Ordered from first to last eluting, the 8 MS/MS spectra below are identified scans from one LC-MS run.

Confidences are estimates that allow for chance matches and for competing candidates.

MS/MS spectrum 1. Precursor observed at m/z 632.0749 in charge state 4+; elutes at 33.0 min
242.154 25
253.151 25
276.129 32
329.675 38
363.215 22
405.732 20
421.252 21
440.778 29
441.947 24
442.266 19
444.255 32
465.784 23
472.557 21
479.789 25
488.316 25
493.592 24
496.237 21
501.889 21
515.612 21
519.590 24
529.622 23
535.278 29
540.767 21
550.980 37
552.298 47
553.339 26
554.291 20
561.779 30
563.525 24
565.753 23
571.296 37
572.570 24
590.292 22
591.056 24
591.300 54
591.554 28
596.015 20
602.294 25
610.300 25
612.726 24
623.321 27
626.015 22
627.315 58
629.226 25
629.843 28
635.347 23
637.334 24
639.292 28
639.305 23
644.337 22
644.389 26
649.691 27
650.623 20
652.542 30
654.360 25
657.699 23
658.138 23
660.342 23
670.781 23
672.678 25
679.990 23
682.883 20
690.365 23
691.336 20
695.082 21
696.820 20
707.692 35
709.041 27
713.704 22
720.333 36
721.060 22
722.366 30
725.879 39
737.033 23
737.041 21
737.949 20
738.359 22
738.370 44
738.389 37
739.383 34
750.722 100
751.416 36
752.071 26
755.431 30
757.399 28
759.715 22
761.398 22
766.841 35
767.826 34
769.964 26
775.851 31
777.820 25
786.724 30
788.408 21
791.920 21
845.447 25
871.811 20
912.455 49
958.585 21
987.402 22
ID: FQKELKAIQYGASAHDWMFRV
ID confidence: 90%
Modified residues: none
Chemical formula: C117H173N31O30S
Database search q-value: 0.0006
Fragment matches: 750.722 [y19 3+], 627.315 [y16 3+], 552.298 [y4], 738.370 [y5], 720.333 [y12 2+], 276.129 [b2], 775.851 [y13-NH3 2+], 535.278 [y4-NH3], 479.789 [b8 2+], 565.753 [y9-H2O 2+], 421.252 [y3], 958.585 [b8]

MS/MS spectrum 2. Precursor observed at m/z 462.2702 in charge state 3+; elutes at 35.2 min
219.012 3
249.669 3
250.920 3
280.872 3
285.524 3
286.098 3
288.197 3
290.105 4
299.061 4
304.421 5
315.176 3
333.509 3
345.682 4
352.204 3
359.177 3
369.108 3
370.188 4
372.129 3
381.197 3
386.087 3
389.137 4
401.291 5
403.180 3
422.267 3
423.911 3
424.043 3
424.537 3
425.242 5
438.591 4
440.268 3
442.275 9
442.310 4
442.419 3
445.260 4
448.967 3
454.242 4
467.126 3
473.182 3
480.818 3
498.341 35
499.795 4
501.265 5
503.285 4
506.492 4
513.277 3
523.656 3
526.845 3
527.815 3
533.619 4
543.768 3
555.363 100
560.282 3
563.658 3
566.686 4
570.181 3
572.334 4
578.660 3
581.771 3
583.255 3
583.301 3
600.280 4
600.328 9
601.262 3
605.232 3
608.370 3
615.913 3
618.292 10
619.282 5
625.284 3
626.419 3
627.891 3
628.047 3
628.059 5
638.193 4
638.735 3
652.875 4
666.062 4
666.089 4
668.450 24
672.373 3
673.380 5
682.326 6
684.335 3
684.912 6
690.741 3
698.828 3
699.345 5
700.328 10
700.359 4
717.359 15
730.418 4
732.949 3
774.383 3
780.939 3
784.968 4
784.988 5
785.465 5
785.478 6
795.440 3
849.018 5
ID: WKTDSVIGPIRL
ID confidence: 99%
Modified residues: none
Chemical formula: C64H105N17O17
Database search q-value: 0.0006
Fragment matches: 555.363 [y5], 498.341 [y4], 668.450 [y6], 717.359 [b6], 618.292 [b5], 700.328 [b6-NH3], 699.345 [b6-H2O], 401.291 [y3], 600.280 [b5-H2O], 403.180 [int TDSV], 249.669 [y4 2+], 359.177 [b6 2+], 315.176 [b2], 601.262 [b5-NH3]

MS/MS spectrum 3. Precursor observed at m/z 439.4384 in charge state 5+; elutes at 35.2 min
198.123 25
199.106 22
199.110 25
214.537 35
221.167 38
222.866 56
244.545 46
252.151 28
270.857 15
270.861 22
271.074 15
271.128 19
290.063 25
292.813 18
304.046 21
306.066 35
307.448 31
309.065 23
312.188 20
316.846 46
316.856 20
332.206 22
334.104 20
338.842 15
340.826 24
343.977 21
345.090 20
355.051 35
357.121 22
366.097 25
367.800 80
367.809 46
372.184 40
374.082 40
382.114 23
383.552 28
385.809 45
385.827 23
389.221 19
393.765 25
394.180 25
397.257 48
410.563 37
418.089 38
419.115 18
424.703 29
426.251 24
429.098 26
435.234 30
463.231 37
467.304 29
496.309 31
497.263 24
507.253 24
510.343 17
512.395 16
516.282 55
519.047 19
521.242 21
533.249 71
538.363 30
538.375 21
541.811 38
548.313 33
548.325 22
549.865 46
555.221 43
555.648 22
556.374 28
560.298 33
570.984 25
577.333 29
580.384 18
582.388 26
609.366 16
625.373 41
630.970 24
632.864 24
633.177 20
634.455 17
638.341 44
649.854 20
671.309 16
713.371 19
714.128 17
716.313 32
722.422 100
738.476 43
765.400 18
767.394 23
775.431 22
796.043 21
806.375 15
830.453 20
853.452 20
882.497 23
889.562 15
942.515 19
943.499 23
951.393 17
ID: MPEMNIKAPKISMPDLHLK
ID confidence: 90%
Modified residues: none
Chemical formula: C97H165N25O26S3
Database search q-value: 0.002
Fragment matches: 722.422 [y6], 397.257 [y3], 625.373 [y5], 716.313 [b6], 853.452 [y7], 510.343 [y4]

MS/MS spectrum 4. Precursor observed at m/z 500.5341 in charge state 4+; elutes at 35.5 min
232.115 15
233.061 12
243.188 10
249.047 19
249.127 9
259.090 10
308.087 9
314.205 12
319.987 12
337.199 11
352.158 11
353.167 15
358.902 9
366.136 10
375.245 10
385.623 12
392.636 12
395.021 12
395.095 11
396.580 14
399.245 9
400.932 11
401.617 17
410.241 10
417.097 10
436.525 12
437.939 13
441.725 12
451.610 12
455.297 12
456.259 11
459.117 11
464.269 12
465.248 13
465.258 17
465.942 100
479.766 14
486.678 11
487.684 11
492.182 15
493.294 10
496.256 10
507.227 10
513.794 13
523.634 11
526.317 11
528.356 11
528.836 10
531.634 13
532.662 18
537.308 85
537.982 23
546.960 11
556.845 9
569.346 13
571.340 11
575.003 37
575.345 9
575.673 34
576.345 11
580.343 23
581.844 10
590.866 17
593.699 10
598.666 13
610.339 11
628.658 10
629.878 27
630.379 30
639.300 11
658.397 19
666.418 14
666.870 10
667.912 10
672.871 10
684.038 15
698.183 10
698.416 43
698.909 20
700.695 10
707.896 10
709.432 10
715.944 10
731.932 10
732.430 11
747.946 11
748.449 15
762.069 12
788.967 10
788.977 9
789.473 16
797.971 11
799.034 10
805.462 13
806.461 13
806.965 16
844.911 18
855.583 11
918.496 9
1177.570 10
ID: EFIDVHVKLPRFKIEE
ID confidence: 90%
Modified residues: none
Chemical formula: C94H147N23O25
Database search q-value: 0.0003
Fragment matches: 465.942 [y11 3+], 537.308 [b13 3+], 698.416 [y11 2+], 575.003 [b14 3+], 630.379 [y10 2+ 13C], 629.878 [y10 2+], 580.343 [y9 2+], 748.449 [y12 2+ 13C], 465.248 [int IDVH], 805.462 [b13 2+], 571.340 [y9-H2O 2+], 352.158 [int DVH], 747.946 [y12 2+], 259.090 [y2-H2O], 249.127 [a2], 918.496 [y7]

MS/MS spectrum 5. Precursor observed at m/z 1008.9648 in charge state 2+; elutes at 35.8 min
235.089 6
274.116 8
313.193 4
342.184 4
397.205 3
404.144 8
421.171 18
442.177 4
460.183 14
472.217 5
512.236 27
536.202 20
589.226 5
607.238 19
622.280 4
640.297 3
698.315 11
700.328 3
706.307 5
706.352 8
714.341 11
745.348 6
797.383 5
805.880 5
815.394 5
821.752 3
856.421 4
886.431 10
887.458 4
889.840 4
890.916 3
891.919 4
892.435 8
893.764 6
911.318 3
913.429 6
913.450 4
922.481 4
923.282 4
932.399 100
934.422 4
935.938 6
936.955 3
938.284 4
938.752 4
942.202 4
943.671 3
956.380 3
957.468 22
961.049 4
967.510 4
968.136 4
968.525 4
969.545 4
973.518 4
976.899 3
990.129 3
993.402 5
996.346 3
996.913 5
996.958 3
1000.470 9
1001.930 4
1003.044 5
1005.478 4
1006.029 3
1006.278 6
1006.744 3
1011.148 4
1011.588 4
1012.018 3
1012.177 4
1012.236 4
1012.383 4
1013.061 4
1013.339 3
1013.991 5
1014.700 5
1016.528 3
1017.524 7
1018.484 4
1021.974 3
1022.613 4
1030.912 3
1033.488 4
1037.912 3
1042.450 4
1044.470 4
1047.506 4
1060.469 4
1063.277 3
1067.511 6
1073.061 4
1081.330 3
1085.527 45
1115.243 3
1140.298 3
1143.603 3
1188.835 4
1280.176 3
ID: TAPAPEFTAAQPEVADWSE
ID confidence: 99%
Modified residues: none
Chemical formula: C90H129N21O32
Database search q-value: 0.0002
Fragment matches: 932.399 [y8], 1085.527 [b11], 512.236 [int PEVAD], 957.468 [b10], 536.202 [y4], 607.238 [y5], 421.171 [y3], 460.183 [int ADWS], 698.315 [int PEVADW], 714.341 [b7], 886.431 [b9], 235.089 [y2], 1067.511 [b11-H2O], 472.217 [int VADW], 797.383 [b8-H2O], 706.307 [y6], 589.226 [y5-H2O], 815.394 [b8], 1060.469 [y9], 1042.450 [y9-H2O]

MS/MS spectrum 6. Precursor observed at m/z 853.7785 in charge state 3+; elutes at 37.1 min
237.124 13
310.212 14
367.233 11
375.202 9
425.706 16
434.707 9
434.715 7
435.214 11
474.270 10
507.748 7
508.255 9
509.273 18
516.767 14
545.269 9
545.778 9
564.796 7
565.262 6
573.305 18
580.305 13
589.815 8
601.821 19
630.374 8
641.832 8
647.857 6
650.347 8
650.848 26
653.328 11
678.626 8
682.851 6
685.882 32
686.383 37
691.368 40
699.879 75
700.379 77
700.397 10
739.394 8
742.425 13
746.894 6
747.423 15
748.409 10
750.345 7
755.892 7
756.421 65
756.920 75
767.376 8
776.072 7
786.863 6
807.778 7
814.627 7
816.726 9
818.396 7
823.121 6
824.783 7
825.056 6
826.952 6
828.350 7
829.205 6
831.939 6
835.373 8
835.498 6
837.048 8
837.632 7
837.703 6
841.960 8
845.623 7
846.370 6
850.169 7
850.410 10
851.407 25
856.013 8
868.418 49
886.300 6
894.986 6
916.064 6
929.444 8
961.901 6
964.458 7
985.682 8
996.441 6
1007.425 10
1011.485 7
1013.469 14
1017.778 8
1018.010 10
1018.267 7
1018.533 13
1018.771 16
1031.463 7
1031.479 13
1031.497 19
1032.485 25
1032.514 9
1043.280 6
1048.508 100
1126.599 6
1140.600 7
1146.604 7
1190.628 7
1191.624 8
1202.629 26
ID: NFLVRSSNNLGPVLPPTNVGSNTY-(-0.98)
ID confidence: 90%
Modified residues: amidation on the C-terminus
Chemical formula: C113H179N33O35
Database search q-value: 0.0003
Fragment matches: 1048.508 [y10], 700.379 [b6-NH3], 699.879 [b13 2+], 756.920 [b14 2+ 13C], 756.421 [b14 2+], 691.368 [b13-NH3 2+], 1202.629 [b11], 601.821 [b11 2+], 509.273 [int PPTNV], 573.305 [b10 2+], 747.423 [b14-H2O 2+], 310.212 [int PVL], 516.767 [b9 2+], 1031.479 [y10-NH3], 367.233 [int LGPV], 474.270 [b4], 1032.514 [b9], 375.202 [b3], 508.255 [b9-NH3 2+], 650.347 [b12 2+], 641.832 [b12-NH3 2+], 630.374 [b5], 564.796 [b10-NH3 2+], 1140.600 [y22-H2O 2+], 894.986 [b17-H2O 2+]

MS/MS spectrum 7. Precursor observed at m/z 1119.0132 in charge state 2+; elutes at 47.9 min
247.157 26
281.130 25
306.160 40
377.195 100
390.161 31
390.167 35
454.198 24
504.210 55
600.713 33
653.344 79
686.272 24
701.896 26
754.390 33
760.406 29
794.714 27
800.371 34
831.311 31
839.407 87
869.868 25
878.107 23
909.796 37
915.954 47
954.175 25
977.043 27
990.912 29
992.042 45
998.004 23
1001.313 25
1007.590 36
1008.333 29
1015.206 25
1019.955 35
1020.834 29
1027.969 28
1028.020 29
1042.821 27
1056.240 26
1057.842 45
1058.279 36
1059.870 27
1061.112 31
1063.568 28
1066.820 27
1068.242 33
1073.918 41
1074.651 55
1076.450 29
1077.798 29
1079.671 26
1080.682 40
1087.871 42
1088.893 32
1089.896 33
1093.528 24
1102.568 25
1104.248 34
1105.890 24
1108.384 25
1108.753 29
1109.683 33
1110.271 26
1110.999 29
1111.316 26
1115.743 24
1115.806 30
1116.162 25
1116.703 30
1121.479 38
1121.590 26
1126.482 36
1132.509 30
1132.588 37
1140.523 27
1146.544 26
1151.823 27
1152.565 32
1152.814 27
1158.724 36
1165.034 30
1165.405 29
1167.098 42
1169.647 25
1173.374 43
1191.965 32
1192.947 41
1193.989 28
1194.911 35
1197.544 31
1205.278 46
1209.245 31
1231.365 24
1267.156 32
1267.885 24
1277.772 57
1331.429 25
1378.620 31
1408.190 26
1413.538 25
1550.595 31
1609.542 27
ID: (-17.03)-QAPYENLNDQELGEYLARM
ID confidence: 90%
Modified residues: cyclisation to pyroglutamate on the N-terminus
Chemical formula: C97H145N25O34S
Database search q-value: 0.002
Fragment matches: 377.195 [y3], 839.407 [y7], 653.344 [y5], 306.160 [y2], 1027.969 [y17 2+], 686.272 [b6]

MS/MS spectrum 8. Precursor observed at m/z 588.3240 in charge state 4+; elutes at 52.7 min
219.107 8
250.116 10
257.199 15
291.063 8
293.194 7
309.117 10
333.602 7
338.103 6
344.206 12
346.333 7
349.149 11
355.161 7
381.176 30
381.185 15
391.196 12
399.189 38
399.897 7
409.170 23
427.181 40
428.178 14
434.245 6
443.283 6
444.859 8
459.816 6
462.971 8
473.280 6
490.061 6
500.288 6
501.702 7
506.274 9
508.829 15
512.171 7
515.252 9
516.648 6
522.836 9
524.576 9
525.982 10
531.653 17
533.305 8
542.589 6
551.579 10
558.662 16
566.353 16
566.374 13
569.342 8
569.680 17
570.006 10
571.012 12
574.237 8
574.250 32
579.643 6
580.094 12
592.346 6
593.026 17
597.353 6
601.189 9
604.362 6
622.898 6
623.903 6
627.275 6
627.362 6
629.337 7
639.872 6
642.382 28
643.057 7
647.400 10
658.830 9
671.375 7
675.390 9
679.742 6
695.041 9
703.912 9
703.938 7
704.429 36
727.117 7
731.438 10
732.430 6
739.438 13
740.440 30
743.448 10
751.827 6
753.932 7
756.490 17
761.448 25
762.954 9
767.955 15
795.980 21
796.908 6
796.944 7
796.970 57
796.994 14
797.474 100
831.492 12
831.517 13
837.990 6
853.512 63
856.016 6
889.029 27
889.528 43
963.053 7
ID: (-17.03)-QDTVFALANYILFKGKWKKP
ID confidence: 90%
Modified residues: cyclisation to pyroglutamate on the N-terminus
Chemical formula: C115H172N26O27
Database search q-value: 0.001
Fragment matches: 797.474 [y13 2+ 13C], 853.512 [y14 2+], 796.970 [y13 2+], 889.528 [y15 2+ 13C], 427.181 [b4], 399.189 [a4], 704.429 [y11 2+], 574.250 [b5], 889.029 [y15 2+], 761.448 [y12 2+], 409.170 [b4-H2O], 531.653 [y13 3+], 593.026 [y15 3+], 566.353 [y9 2+], 391.196 [int NYI], 349.149 [int ANY], 743.448 [y6], 569.342 [y14 3+], 622.898 [y10 2+], 627.275 [b6-H2O]

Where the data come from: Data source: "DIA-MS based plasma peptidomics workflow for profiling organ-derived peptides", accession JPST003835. Origin (species): Mus musculus. The study builds a DIA-MS peptidomics workflow for mouse plasma, using organ-derived peptides to make empirical spectral libraries. Peptide extracts from plasma and eleven organs were acquired by DDA and DIA, used to build libraries, and then applied to plasma DIA data. Sample details: material: pancreas; extract: endogenous peptide extract. Digestion protocol: none (no protease). The measurements were made on timsTOF HT.